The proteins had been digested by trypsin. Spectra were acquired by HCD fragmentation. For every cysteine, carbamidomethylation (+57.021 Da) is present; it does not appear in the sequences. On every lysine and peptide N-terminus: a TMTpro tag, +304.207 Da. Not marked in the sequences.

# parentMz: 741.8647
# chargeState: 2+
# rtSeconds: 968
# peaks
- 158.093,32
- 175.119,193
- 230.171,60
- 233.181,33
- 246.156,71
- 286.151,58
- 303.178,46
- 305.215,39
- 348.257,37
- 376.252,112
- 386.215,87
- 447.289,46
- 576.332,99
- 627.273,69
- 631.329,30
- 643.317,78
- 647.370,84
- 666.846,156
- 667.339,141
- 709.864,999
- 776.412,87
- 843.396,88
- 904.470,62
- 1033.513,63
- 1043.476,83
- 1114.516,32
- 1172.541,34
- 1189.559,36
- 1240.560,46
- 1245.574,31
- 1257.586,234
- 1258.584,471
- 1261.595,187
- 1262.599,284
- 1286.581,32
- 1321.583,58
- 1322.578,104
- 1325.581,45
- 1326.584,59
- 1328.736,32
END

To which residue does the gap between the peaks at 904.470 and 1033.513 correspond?
Subtraction gives 129.043, which matches the residue mass of glutamate (E) (129.043).

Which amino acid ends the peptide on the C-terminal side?
R = arginine.

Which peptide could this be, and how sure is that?
AAEAEQEM(+15.99)QR
P(correct): 0.99

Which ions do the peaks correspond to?
158.093: y1-NH3, 175.119: y1, 286.151: y2-NH3, 303.178: y2, 305.215: cleaved tag, 348.257: a1, 376.252: b1, 386.215: y3-CH4SO, 447.289: b2, 576.332: b3, 643.317: y5-CH4SO, 647.370: b4, 709.864: prec-CH4SO 2+, 776.412: b5, 843.396: y7-CH4SO, 904.470: b6, 1033.513: b7, 1043.476: y9-CH4SO